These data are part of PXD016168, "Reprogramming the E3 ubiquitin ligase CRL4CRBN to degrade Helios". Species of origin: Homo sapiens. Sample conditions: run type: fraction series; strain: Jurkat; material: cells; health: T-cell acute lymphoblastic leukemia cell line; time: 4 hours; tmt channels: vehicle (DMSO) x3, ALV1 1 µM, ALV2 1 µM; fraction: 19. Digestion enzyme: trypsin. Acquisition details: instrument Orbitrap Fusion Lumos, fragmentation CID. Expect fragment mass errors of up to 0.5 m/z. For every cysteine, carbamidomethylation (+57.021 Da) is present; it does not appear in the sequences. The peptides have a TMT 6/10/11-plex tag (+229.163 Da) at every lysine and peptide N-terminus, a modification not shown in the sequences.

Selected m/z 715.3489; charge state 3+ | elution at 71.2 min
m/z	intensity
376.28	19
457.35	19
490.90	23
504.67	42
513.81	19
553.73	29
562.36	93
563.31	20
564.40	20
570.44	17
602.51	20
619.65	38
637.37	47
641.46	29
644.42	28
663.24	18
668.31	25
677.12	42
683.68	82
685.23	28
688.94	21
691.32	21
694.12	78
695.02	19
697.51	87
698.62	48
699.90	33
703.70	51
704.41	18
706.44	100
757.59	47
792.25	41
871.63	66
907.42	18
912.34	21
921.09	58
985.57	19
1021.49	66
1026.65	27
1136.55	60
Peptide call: LSTLLNHN(deam)NDTEEEER
Est. probability: 85%
Other contenders: LSTLLNHNN(deam)DTEEEER - 10%
Modified residues: deamidation on N8; Elemental formula: C85[13C]4H143N24[15N]O36; Calculated mass: 2143.0232 Da; Share of listed intensity explained: 48%; Bond coverage: 11 of 15; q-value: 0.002; Protein: Nipped-B-like protein (NIPBL, Q6KC79); Protein positions: 1279-1294; Species: Homo sapiens; Neutral mass: 2143.025 Da
Matched peaks (top candidate):
  562.36 y4+
  563.31 y4+ isotope
  619.65 b9++
  637.37 y10++
  644.42 b4+
  677.12 b10++
  691.32 y5+
  694.12 y11++
  757.59 b5+
  792.25 b12++ or y6+
  871.63 b6+
  907.42 y7+
  921.09 b14++
  985.57 b15++
  1021.49 y8+
  1136.55 y9+